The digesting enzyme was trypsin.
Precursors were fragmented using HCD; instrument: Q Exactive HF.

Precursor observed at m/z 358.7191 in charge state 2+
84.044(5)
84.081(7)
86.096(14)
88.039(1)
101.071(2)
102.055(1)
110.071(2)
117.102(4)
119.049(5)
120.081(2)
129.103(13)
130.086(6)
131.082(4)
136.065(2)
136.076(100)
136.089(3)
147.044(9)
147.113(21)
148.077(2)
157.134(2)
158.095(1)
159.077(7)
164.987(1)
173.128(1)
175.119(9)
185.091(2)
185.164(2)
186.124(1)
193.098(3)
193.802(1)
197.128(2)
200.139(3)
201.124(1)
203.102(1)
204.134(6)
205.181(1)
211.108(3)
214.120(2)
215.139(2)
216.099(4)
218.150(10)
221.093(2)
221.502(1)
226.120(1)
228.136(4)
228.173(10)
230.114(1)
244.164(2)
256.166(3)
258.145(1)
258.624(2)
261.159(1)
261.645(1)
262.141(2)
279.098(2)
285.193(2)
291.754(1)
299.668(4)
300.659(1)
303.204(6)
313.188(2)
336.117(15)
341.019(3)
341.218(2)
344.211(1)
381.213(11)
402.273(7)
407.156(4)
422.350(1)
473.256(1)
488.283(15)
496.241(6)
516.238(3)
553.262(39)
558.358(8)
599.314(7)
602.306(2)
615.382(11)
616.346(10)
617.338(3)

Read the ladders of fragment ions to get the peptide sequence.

With m/z 358.7191 and charge 2+, the precursor has a neutral mass of 715.424 Da.

y ladder, starting at 19.018 for water plus a proton, read from the C-terminus:
y1 147.113: +128.095 = K
y2 204.134: +57.021 = G
y3 303.204: +99.070 = V
y4 402.273: +99.069 = V
y? 558.358: +156.085 = perhaps R, or G + V (order unknown)
y? 615.382: +57.024 = G
Whole peptide (MH+) minus the last y ion: 101.05 = T

b series, read from the N-terminus, starting from a proton (1.007):
b2 159.077: +158.070 = perhaps A + S, or G + T (order unknown)
b3 216.099: +57.022 = G

b 216.099 plus y 402.273 differs from the neutral mass plus two protons by 99.07 = V

So the match is TGGVVVGK, and its mass works out to 715.423 Da.

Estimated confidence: 0.99
Ion assignments: 147.113 = y1; 204.134 = y2; 303.204 = y3; 402.273 = y4; 558.358 = y6; 615.382 = y7; 159.077 = b2; 216.099 = b3; 129.103 = y1-H2O; 130.086 = y1-NH3; 186.124 = y2-H2O; 285.193 = y3-H2O; 131.082 = a2; 84.081 = K-NH3 immonium